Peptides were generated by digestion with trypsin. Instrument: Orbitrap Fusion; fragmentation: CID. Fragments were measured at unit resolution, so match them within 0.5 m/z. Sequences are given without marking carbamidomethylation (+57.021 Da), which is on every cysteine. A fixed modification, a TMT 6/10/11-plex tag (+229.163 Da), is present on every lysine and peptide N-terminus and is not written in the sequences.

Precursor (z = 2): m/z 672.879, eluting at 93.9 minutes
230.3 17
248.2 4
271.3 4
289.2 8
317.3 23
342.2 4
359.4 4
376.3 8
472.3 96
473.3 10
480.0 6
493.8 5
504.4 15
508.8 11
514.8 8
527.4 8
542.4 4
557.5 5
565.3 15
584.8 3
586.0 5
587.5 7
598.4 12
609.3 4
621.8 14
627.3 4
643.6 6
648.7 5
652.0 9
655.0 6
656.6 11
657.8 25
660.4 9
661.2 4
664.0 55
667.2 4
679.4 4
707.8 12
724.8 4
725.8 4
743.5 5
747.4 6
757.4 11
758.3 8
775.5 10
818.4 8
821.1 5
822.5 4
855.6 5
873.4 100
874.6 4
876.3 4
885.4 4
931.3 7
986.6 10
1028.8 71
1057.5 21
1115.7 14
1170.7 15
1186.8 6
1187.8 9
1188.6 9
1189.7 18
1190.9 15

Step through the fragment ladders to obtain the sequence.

The precursor ion at m/z 672.879 carries charge 2+, so its neutral mass is 1343.743 Da.

y ladder (C-terminus first), start = water + proton (19.018):
y? 359.4: +340.4 = a gap of unknown composition
y? 472.3: +112.9 = L/I
y? 587.5: +115.2 = D
y? 747.4: +159.9 = C(+57.02)
y? 818.4: +71.0 = A
y? 1028.8: +210.4 = a mass that would fit L/I + P
Between the last y ion and the whole peptide (MH+): 316.0 = S with the terminal +229.16

b series, reading in from the N-terminus, initial value a proton (1.007):
b1 317.3: +316.3 = S with the terminal +229.16
b3 527.4: +210.1 = a mass that would fit L/I + P
b4 598.4: +71.0 = A
b6 873.4: +275.0 = a mass that would fit C(+57.02) + D, or F + Q, or M(+15.99) + Q
b7 986.6: +113.2 = L/I
b8 1057.5: +70.9 = A
b9 1170.7: +113.2 = L/I
MH+ - H2O - last b ion: 156.0 = R

Together the steps give S<210.1>ACDLALR, with each open stretch written as its mass. L stands for leucine or isoleucine, which have the same mass.

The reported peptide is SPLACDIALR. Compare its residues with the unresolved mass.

- PL: calculated 210.137, observed 210.1
Whole peptide: calculated 1343.743 Da, measured 1343.743.

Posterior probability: 0.99
Marked peaks: 359.4: y3, 472.3: y4, 587.5: y5, 747.4: y6, 818.4: y7, 1028.8: y9, 514.8: y9++, 317.3: b1, 527.4: b3, 598.4: b4, 873.4: b6, 986.6: b7, 1057.5: b8, 1170.7: b9, 271.3: y2-NH3, 342.2: y3-NH3, 855.6: b6-H2O, 289.2: a1, 664.0: precursor-H2O++, 473.3: y4 M+1, 874.6: b6 M+1